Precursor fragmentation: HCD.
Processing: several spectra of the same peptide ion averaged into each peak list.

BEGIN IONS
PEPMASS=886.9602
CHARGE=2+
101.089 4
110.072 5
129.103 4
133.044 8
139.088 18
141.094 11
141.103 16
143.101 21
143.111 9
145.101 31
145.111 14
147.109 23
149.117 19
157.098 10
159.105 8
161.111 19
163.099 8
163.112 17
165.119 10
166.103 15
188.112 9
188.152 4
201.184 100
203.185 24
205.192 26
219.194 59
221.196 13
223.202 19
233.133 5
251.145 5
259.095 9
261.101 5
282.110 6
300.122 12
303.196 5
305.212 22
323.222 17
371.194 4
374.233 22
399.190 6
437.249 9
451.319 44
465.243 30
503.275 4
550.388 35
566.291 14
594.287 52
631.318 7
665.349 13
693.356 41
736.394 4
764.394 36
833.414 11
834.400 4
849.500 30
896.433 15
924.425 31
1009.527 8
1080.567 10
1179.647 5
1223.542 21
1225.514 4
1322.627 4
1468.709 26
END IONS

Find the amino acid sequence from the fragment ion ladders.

Precursor record: m/z 886.9602 | charge 2+ | neutral mass 1771.906 Da.

y series, read from the C-terminus, starting from water plus a proton (19.018):
y1 451.319: +432.301 = K(+304.21)
y2 550.388: +99.069 = V
y? 849.500: +299.112 = a gap of unknown composition
y? 1009.527: +160.027 = a gap that may be C + G (this step gives no order)
y? 1080.567: +71.040 = A
y? 1179.647: +99.080 = V
Gap between the last y ion and the whole peptide (MH+): 593.27 = a gap of unknown composition

b series from the N-terminal end, starting value H+ (1.007):
b? 465.243: +464.236 = a gap that may be C + G, after taking off the terminal +304.21 (this step gives no order)
b? 594.287: +129.044 = E
b? 693.356: +99.069 = V
b? 764.394: +71.038 = A
b? 924.425: +160.031 = a gap that may be C + G (this step gives no order)
b? 1223.542: +299.117 = a gap of unknown composition
From the last b ion to the whole peptide (MH+, less water): 531.36 = a gap that may be K(+304.21) + V (this step gives no order)

The steps fix {464.236}EVA{160.031}{299.117}VK(itraq8), where a mass stands for residues that they leave open.

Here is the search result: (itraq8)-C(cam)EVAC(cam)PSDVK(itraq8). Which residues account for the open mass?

464.236 Da is (itraq8)-C(cam), whose residues add up to 464.236.
160.031 Da is C(cam), whose residues add up to 160.031.
299.117 Da is PSD, whose residues add up to 299.112.
Peptide mass: 1771.906 Da (calculated).

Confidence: very high, 99%
Fragment assignments: 133.044 is imm(C(cam)), 282.110 is PSD-H2O internal, 300.122 is PSD internal, 305.212 is intact tag, 399.190 is PSDV internal, 437.249 is a1, 451.319 is y1, 465.243 is b1, 550.388 is y2, 566.291 is a2, 594.287 is b2, 693.356 is b3, 736.394 is a4, 764.394 is b4, 849.500 is y5, 896.433 is a5, 924.425 is b5, 1009.527 is y6, 1080.567 is y7, 1179.647 is y8, 1223.542 is b8